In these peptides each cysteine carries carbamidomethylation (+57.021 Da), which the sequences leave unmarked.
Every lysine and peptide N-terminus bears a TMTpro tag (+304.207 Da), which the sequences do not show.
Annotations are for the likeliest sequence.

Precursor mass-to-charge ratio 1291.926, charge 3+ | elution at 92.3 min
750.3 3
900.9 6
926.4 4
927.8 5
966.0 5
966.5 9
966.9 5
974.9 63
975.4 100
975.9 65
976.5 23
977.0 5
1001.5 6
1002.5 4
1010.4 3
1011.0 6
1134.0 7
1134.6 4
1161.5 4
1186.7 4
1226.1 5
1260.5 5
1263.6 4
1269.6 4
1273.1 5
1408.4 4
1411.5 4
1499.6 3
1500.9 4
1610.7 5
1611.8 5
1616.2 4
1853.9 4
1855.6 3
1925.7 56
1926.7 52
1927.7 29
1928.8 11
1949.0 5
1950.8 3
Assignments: {"750.3": "y15^2", "926.4": "y19^2", "966.0": "y20-18^2", "975.4": "y20^2", "1001.5": "y10", "1002.5": "y10 M+1", "1010.4": "y21^2", "1161.5": "y11", "1499.6": "y15", "1925.7": "b14", "1926.7": "b14 M+1", "1949.0": "y20"}
Leading candidate: DPECSWCQGACQAAPPPGTPLGACPAASCLGLGR (confidence 0.60)
Precursor neutral mass: 3872.756 Da

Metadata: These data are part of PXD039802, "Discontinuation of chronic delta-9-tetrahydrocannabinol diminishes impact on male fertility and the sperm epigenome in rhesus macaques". The sample material stems from Macaca mulatta. Adult male rhesus macaques consumed daily THC edibles with stepwise dose increases, then stopped THC; each animal served as its own control. Seminal fluid was sampled before THC, at moderate and heavy THC doses, and after discontinuation, and compared by TMT quantitative proteomics. Recorded for this sample: run type: fraction series; material: seminal fluid; mixed conditions: pre-THC, moderate THC, heavy THC and post-discontinuation samples plus pooled reference. The peptides result from digestion with trypsin. Instrument used: Orbitrap Fusion. Fragments were measured at unit resolution, so match them within 0.5 m/z.